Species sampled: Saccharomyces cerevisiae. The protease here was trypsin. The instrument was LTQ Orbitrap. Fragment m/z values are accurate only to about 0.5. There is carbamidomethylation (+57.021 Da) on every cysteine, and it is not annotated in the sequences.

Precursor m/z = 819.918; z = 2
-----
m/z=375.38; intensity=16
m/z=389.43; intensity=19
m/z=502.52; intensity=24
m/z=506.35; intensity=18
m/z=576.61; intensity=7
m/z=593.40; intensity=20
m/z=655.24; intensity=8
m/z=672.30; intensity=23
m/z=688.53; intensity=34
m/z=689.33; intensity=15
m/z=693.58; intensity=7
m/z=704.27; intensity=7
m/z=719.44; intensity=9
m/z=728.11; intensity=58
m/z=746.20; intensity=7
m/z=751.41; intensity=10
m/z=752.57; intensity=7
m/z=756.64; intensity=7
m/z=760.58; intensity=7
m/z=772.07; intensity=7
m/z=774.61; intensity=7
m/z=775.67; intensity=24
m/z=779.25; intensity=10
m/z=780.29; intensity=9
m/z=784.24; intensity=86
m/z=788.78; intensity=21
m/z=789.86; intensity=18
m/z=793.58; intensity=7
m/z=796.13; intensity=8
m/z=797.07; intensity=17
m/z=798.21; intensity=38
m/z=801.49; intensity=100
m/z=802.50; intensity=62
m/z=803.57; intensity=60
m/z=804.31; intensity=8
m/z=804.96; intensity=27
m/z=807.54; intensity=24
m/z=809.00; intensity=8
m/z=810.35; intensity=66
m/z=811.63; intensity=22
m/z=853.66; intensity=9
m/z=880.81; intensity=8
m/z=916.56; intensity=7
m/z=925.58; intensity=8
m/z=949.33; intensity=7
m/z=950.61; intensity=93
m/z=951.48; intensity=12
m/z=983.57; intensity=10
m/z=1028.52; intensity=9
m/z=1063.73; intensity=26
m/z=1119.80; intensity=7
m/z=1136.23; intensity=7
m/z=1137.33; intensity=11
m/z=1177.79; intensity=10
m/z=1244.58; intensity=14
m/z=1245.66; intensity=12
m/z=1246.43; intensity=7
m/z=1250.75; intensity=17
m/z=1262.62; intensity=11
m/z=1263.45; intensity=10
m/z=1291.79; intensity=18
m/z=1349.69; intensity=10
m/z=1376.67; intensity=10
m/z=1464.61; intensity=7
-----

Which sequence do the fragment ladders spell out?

The precursor sits at m/z 819.918 with charge 2+, so the neutral mass is 1637.821 Da.

For the y series, read from the C-terminus and start from water plus a proton (19.018):
y ion 389.43: +370.41 = a gap, not read here
y ion 502.52: +113.09 = L/I
y ion 688.53: +186.01 = W
y ion 803.57: +115.04 = D
y ion 950.61: +147.04 = F
y ion 1063.73: +113.12 = L/I
y ion 1177.79: +114.06 = N
y ion 1291.79: +114.00 = N
Taking the last y ion from MH+ leaves 347.04 = a gap, not read here

In the b series, reading runs from the N-terminus and begins at a proton (1.007):
b ion 576.61: +575.60 = a gap, not read here
b ion 1250.75: +674.14 = a gap, not read here
b ion 1349.69: +98.94 = V
Last b ion to whole peptide (MH+, less water): 271.13 = a gap, perhaps D + R

That gives <347.04>NNLFDWLV<271.13>; these steps do not settle the rest. Read L as L or I.

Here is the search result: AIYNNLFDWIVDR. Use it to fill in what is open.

The gap of 347.04 is AIY, calculated 347.185.
The gap of 271.13 is DR, calculated 271.128.
Peptide mass: 1637.820 Da (calculated).

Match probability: 0.99
Peak annotations:
389.43	y3
502.52	y4
576.61	b5
688.53	y5
689.33	y5 iso1
728.11	y11++
775.67	y12-H2O++
803.57	y6
950.61	y7
951.48	y7 iso1
1063.73	y8
1119.80	b9-H2O
1177.79	y9
1250.75	b10
1291.79	y10
1349.69	b11